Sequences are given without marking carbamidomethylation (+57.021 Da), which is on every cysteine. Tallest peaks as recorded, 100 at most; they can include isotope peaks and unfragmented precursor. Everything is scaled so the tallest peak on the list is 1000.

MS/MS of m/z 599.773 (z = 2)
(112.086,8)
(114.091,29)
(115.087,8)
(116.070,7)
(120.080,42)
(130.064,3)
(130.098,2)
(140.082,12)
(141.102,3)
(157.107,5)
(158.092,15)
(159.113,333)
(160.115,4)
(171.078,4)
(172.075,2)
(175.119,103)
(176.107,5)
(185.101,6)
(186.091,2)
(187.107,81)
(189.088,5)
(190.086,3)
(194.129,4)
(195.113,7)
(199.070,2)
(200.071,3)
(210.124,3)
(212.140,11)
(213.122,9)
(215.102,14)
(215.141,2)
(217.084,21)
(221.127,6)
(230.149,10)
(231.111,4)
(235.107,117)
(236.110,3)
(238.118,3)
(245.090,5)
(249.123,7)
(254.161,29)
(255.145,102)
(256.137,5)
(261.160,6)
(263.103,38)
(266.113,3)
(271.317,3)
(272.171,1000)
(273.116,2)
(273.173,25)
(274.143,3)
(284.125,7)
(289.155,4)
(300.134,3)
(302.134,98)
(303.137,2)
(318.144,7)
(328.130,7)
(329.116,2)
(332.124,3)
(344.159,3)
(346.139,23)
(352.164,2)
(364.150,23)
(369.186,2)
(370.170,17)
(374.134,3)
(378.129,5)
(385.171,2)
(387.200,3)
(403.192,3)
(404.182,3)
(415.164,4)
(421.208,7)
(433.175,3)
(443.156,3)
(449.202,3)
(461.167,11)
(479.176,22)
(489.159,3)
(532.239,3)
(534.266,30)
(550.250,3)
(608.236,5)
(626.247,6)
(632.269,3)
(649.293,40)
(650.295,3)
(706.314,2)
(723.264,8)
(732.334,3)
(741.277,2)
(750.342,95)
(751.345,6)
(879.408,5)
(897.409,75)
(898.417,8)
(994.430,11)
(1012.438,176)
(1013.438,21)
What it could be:
1) SVDFTDFDPR, probability 99%
Theoretical neutral mass: 1197.5302 Da
Explained intensity: 90%
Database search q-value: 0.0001
Taxon: Oryctolagus cuniculus
Neutral mass: 1197.531 Da
Ions assigned:
| m/z | ion |
|---|---|
| 175.119 | y(1) |
| 272.171 | y(2) |
| 387.200 | y(3) |
| 534.266 | y(4) |
| 649.293 | y(5) |
| 750.342 | y(6) |
| 897.409 | y(7) |
| 1012.438 | y(8) |
| 187.107 | b(2) |
| 302.134 | b(3) |
| 449.202 | b(4) |
| 550.250 | b(5) |
| 157.107 | y(1)-H2O |
| 158.092 | y(1)-NH3 |
| 254.161 | y(2)-H2O |
| 255.145 | y(2)-NH3 |
| 369.186 | y(3)-H2O |
| 370.170 | y(3)-NH3 |
| 632.269 | y(5)-NH3 |
| 732.334 | y(6)-H2O |
| 994.430 | y(8)-H2O |
| 284.125 | b(3)-H2O |
| 532.239 | b(5)-H2O |
| 159.113 | a(2) |
| 421.208 | a(4) |
| 215.102 | VD internal |
| 221.127 | FT-CO internal |
| 231.111 | FT-H2O internal |
| 235.107 | DF-CO internal |
| 249.123 | FT internal |
| 263.103 | DF internal |
| 346.139 | DFT-H2O internal |
| 364.150 | DFT internal |
| 378.129 | DFD internal |
| 479.176 | DFTD internal |
| 112.086 | immonium R-NH3 |
| 120.080 | immonium F |
| 160.115 | a(2) isotope |
| 236.110 | DF-CO internal isotope |
| 273.173 | y(2) isotope |
| 303.137 | b(3) isotope |
| 650.295 | y(5) isotope |
| 751.345 | y(6) isotope |
| 898.417 | y(7) isotope |
| 1013.438 | y(8) isotope |

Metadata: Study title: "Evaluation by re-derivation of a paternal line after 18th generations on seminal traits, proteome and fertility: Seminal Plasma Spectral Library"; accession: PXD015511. Sample origin: Oryctolagus cuniculus. Recorded for this sample: strain: paternal line R; material: seminal plasma; extract: 1D SDS-PAGE gel slices, in-gel trypsin digest. The protease used was trypsin. MS used: TripleTOF 5600.